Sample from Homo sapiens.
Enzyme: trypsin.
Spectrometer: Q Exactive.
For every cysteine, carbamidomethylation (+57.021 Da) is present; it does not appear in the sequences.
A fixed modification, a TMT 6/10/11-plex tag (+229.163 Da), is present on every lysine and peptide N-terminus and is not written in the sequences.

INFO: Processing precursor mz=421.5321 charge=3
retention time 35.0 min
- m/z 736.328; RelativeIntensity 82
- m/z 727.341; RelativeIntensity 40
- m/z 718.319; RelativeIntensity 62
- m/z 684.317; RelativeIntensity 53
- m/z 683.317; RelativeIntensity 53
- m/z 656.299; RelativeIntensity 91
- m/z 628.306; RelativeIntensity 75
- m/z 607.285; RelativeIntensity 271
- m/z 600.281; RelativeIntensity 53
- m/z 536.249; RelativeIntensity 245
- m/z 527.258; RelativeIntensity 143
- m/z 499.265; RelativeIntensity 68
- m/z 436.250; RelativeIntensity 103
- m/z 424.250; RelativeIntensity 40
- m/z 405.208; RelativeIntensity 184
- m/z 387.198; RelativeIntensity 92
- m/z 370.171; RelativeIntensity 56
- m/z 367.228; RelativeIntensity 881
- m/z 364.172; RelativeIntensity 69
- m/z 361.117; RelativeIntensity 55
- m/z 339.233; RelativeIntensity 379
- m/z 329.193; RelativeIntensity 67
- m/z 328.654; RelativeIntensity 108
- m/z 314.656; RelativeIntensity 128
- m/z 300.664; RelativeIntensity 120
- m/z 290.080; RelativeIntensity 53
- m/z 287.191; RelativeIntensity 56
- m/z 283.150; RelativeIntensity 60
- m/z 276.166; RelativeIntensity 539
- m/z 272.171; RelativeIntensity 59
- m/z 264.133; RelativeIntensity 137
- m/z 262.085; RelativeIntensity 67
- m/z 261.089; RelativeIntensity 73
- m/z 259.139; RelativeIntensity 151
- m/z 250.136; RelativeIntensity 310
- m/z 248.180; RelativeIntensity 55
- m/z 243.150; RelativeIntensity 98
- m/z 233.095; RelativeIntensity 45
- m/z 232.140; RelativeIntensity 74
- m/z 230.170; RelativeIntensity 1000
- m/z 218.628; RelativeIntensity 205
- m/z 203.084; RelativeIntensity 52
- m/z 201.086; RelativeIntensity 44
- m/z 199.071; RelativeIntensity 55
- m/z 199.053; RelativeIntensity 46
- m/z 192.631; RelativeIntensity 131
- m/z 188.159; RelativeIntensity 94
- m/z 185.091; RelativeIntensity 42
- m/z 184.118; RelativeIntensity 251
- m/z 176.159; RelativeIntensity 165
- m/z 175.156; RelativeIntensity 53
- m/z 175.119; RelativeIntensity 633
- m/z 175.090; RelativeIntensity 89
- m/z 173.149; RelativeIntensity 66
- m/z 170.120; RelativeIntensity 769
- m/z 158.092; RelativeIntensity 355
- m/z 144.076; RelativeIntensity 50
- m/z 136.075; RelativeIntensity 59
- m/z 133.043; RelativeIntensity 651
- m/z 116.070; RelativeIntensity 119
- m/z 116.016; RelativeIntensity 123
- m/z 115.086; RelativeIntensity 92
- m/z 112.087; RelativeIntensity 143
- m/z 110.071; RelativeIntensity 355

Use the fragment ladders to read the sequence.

With m/z 421.5321 and charge 3+, the precursor has a neutral mass of 1261.574 Da.

y series (read from the C-terminus; start 19.018, water plus a proton):
y1 175.119: +156.101 = R
y2 276.166: +101.047 = T
y3 405.208: +129.042 = E
y4 536.249: +131.041 = M
y5 607.285: +71.036 = A
y6 736.328: +129.043 = E
End of the y ladder to MH+: 526.25 = a gap (could be C(+57.02) + H, after taking off the terminal +229.16, in either order)

b series, N-terminal end first, starting from the mass of a proton (1.007):
b1 367.228: +366.221 = H with the terminal +229.16
b2 527.258: +160.030 = C(+57.02)
b3 656.299: +129.041 = E
b4 727.341: +71.042 = A

The matching sequence is HCEAMETR, which has a calculated mass of 1261.575 Da.

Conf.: 99%
Annotated peaks:
ion	m/z
Imm-H	110.071
Imm-R-NH3	112.087
Imm-C(cam)	133.043
y1-NH3	158.092
int AM-CO	175.090
y1	175.119
b1++	184.118
int EA	201.086
int AM	203.084
intact tag	230.170
int ME-CO	233.095
y2-NH3	259.139
int ME	261.089
int CE-CO	262.085
b2++	264.133
y2	276.166
int CE	290.080
b3++	328.654
a1	339.233
int CEA	361.117
b4++	364.172
b1	367.228
y3-H2O	387.198
y3	405.208
a2	499.265
b2	527.258
y4	536.249
y5	607.285
a3	628.306
b3	656.299
y6-H2O	718.319
b4	727.341
y6	736.328